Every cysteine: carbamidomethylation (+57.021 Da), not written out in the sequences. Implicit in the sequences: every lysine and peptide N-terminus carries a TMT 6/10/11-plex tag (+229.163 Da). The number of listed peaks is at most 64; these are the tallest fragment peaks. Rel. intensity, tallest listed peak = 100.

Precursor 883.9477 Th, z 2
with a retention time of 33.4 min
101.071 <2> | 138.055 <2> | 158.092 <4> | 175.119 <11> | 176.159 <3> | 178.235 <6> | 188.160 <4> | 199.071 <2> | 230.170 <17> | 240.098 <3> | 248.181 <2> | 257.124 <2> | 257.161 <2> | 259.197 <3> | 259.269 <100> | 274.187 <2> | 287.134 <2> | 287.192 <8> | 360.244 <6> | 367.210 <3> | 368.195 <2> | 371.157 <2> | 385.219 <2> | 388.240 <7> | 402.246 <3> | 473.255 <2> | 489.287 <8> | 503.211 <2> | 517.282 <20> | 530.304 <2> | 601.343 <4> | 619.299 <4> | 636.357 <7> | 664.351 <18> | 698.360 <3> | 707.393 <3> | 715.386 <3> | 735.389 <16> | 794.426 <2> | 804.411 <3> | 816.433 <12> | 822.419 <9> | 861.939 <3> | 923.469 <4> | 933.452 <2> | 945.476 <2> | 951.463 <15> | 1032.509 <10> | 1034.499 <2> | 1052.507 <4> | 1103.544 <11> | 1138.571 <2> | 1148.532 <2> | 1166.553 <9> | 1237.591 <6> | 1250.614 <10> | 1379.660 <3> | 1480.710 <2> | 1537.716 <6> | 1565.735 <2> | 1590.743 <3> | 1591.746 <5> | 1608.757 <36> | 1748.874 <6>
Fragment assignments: 175.119 [y1]; 274.187 [y2]; 402.246 [y3]; 530.304 [y4]; 601.343 [y5]; 715.386 [y6]; 816.433 [y7]; 945.476 [y8]; 1032.509 [y9]; 1103.544 [y10]; 1250.614 [y11]; 1379.660 [y12]; 1480.710 [y13]; 287.192 [b1]; 388.240 [b2]; 517.282 [b3]; 664.351 [b4]; 735.389 [b5]; 822.419 [b6]; 951.463 [b7]; 1052.507 [b8]; 1166.553 [b9]; 1237.591 [b10]; 158.092 [y1-NH3]; 257.161 [y2-NH3]; 385.219 [y3-NH3]; 698.360 [y6-NH3]; 804.411 [b6-H2O]; 933.452 [b7-H2O]; 1034.499 [b8-H2O]; 259.197 [a1]; 360.244 [a2]; 489.287 [a3]; 636.357 [a4]; 707.393 [a5]; 794.426 [a6]; 923.469 [a7]; 257.124 [internal QQ]; 287.134 [internal TNA]; 101.071 [imm(Q)]; 230.170 [whole tag]
Top hit: GTEFASETNAQQVR - 99%
PTMs: only the fixed ones; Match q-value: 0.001; Observed mass: 1765.881 Da; Order taken from the database: none

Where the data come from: The biological source of the sample is Bacillus subtilis PY79. The sample: strain: PY79; material: mature spores; extract: high pH reversed-phase peptide fraction; fraction: 2. Peptides were produced with trypsin as the protease. The mass spectrometer used for acquisition was Orbitrap Fusion.